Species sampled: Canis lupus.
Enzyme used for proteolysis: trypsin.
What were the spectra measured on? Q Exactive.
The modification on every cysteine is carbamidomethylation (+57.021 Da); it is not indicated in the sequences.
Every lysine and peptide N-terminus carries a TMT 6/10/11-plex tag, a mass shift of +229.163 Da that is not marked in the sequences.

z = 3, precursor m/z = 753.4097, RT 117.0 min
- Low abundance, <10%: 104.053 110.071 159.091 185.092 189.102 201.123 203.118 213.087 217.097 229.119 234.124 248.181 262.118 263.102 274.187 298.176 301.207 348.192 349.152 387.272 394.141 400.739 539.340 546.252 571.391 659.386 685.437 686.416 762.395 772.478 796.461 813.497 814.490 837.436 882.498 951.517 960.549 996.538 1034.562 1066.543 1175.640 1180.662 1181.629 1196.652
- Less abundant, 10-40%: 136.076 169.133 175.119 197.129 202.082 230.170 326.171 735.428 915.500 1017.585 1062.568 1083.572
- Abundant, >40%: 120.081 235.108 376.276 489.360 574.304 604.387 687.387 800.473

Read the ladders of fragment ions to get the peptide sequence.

The precursor at m/z 753.4097, charge 3+, has a neutral mass of 2257.207 Da.

Here is the y series, read from the C-terminus and starting from water plus a proton (19.018):
y1 376.276: +357.258 = K(+229.16)
y2 489.360: +113.084 = L/I
y3 604.387: +115.027 = D
y4 735.428: +131.041 = M
y5 882.498: +147.070 = F
y6 996.538: +114.040 = N
y7 1083.572: +87.034 = S
y8 1196.652: +113.080 = L/I
Delta mass, final y ion to intact peptide (MH+): 1061.56 = residues left unassigned

The b series goes from the N-terminus, and its starting value is a proton (1.007):
b1 301.207: +300.200 = A with the terminal +229.16
b? 574.304: +273.097 = tentatively C(+57.02) + L/I, or S + W, order unknown
b? 687.387: +113.083 = L/I
b? 800.473: +113.086 = L/I
b? 915.500: +115.027 = perhaps D
b? 1062.568: +147.068 = F

So far the sequence reads A[273.097 Da]LL[115.027 Da]FLSNFMDLK, with masses in place of the unread parts. L stands for leucine or isoleucine, which have the same mass.

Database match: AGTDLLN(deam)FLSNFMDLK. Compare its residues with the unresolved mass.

The gap of 273.097 is GTD, calculated 273.096.
The gap of 115.027 is N(deam), calculated 115.027.
The whole peptide comes to 2257.207 Da, against 2257.207 measured.

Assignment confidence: 99%
Fragment matches:
ion	m/z
y1 +K	376.276
y2 +L	489.360
y3 +D	604.387
y4 +M	735.428
y5 +F	882.498
y6 +N	996.538
y7 +S	1083.572
y8 +L	1196.652
b1 +A	301.207
b4 +GTD	574.304
b5 +L	687.387
b6 +L	800.473
b7 +N(deam)	915.500
b8 +F	1062.568
y7-NH3	1066.543
a6	772.478
int LS	201.123
int SN	202.082
int DL	229.119
int NF-CO	234.124
int N(deam)F-CO	235.108
int NF	262.118
int N(deam)F	263.102
int FLS	348.192
int SNF	349.152
int FMD	394.141
imm(M)	104.053
imm(F)	120.081
tag ion	230.170